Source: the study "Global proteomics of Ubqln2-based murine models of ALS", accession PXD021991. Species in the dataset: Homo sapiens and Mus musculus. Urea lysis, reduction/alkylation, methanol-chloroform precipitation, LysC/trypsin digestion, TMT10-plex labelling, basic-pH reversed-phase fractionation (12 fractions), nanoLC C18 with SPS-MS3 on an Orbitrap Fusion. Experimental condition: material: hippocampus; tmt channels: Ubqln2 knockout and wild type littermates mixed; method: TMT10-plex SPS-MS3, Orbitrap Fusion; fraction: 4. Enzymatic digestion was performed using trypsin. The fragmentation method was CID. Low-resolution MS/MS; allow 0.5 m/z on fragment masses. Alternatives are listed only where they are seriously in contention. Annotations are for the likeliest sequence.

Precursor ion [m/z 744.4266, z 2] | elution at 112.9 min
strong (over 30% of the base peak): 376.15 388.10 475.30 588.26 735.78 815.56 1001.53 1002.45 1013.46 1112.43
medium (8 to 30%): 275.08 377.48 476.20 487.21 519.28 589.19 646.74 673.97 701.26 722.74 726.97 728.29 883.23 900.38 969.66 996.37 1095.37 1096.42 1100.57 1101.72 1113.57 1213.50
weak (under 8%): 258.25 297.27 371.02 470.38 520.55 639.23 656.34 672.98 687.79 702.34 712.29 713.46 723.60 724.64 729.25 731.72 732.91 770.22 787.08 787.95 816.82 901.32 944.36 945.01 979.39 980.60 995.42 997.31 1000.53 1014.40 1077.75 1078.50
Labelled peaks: y1 = 376.15, y2 = 475.30, y3 = 588.26, y4 = 701.26, y5 = 815.56, y7 = 1001.53, y8 = 1100.57, y9 = 1213.50, b2 = 275.08, b3 = 388.10, b4 = 487.21, b7 = 787.08, b8 = 900.38, b9 = 1013.46, b10 = 1112.43, b3-17 = 371.02, b6-17 = 656.34, b7-17 = 770.22, b8-17 = 883.23, b9-18 = 995.42, b9-17 = 996.37, b10-17 = 1095.37, p-18(2+) = 735.78, y2 M+1 = 476.20, y3 M+1 = 589.19, y4 M+1 = 702.34, b7 M+1 = 787.95, b8 M+1 = 901.32, b9-17 M+1 = 997.31, y7 M+1 = 1002.45, b9 M+1 = 1014.40, b10-17 M+1 = 1096.42, y8 M+1 = 1101.72, b10 M+1 = 1113.57
Rank 1: NC[Carbamidomethyl]LVGENLLVK[TMT6plex]
Est. probability: 99%
Modified residues: carbamidomethylation on C2 and a TMT 6/10/11-plex tag on K11
Formula: C62[13C]4H115N16[15N]O19S
Share of listed intensity explained: 80%
Backbone bonds with an ion: 8 of 10
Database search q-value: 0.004
Residues whose order the peaks leave open: N1-C2, G5-E6